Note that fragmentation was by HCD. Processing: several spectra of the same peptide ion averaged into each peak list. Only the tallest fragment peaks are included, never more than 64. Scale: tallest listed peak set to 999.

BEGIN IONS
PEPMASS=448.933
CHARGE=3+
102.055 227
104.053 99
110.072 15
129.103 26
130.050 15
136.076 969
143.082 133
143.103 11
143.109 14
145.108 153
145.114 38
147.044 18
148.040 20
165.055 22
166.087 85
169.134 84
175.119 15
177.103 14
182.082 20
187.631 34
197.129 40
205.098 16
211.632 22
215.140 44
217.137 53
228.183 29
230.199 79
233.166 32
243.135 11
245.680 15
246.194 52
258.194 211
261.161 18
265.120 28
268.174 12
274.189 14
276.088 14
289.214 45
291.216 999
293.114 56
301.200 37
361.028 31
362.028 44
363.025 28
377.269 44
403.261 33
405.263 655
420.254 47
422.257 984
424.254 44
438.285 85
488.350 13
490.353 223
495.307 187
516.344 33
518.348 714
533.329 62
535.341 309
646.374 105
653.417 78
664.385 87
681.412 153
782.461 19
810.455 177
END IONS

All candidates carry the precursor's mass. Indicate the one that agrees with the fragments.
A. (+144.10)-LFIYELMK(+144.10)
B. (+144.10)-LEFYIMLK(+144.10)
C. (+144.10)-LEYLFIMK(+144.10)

Answer: A
For the b and y ions, the match counts are 11 for A, 5 for B and 7 for C.

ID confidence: near certain
What each peak is: imm(E) 102.055, imm(M) 104.053, imm(Y) 136.076, cleaved tag 145.108, y2^2+ 211.632, int. EL-CO 215.140, a1 230.199, int. FI-CO 233.166, int. EL 243.135, b1 258.194, int. FI 261.161, int. YE-CO 265.120, y3^2+ 268.174, y1-NH3 274.189, y1 291.216, int. YE 293.114, a2 377.269, b2 405.263, y2 422.257, a3 490.353, b3 518.348, y3 535.341, y4-H2O 646.374, a4 653.417, y4 664.385, b4 681.412, a5 782.461, b5 810.455